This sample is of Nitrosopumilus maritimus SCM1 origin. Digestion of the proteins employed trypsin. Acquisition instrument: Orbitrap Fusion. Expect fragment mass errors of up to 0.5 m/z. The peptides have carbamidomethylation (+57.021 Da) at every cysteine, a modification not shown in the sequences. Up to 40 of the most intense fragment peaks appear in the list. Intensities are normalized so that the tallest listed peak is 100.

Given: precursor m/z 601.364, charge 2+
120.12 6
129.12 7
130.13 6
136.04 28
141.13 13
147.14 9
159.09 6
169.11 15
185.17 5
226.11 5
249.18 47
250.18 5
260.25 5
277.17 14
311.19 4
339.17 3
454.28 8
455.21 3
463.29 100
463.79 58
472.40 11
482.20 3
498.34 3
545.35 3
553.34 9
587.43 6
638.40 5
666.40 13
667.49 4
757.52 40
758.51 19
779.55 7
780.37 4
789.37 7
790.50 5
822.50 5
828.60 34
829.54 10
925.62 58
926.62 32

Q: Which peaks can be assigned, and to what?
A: y(1) +K at 147.14, y(2) +I at 260.25, y(4) +VL at 472.40, y(7) +GID at 757.52, y(8) +A at 828.60, y(9) +P at 925.62, y(9)^2 at 463.29, b(2) +LY at 277.17, b(8) at 829.54, y(1)-H2O at 129.12, a(2) at 249.18, imm. Y at 136.04, y(7)+i at 758.51, y(9)+i at 926.62

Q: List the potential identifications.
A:
1) LYPAGIDVLIK: confident

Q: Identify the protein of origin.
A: Elongation factor Tu domain 2 protein (Nmar_0961, A9A2E6), residues 174 to 184.

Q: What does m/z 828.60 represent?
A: You are looking at y(8) at m/z 828.60, which corresponds to the last 8 residues (AGIDVLIK), charge 1+.